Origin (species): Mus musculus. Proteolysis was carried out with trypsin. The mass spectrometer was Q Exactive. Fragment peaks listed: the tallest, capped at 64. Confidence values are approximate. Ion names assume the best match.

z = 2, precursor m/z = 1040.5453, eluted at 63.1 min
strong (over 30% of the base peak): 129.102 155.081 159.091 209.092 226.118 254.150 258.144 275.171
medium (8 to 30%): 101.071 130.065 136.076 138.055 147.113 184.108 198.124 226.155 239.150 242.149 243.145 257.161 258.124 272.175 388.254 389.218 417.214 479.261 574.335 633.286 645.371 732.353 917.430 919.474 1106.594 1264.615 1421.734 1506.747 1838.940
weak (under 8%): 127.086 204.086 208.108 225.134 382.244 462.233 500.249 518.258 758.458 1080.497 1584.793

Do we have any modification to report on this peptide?
No, there is none to report.

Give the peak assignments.
mz,ion
147.113,y1 +K
275.171,y2 +Q
388.254,y3 +I
574.335,y4 +W
645.371,y5 +A
758.458,y6 +L
1106.594,y9 +ANY
1421.734,y12 +TDV
1584.793,y13 +Y
919.474,y16 2+ +PGV
243.145,b2 +NK
1506.747,b14
129.102,y1-H2O
257.161,y2-H2O
258.144,y2-NH3
225.134,b2-H2O
226.118,b2-NH3
479.261,b5-NH3
254.150,int(PGV)
382.244,int(KPGV)
417.214,int(PGVY)
462.233,int(ANYL)
518.258,int(PGVYT)
633.286,int(PGVYTD)
101.071,imm(Q)
136.076,imm(Y)
159.091,imm(W)

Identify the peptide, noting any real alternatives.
{"NKPGVYTDVANYLAWIQK": "near certain"}

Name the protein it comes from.
Coagulation factor XII (F12, Q80YC5), residues 576 to 593.

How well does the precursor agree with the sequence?
The calculated value is m/z 1040.5467, and the resulting error is -1.4 ppm.

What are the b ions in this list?
b2 and b14.

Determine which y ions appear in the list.
y1, y2, y3, y4, y5, y6, y9, y12, y13 and y16.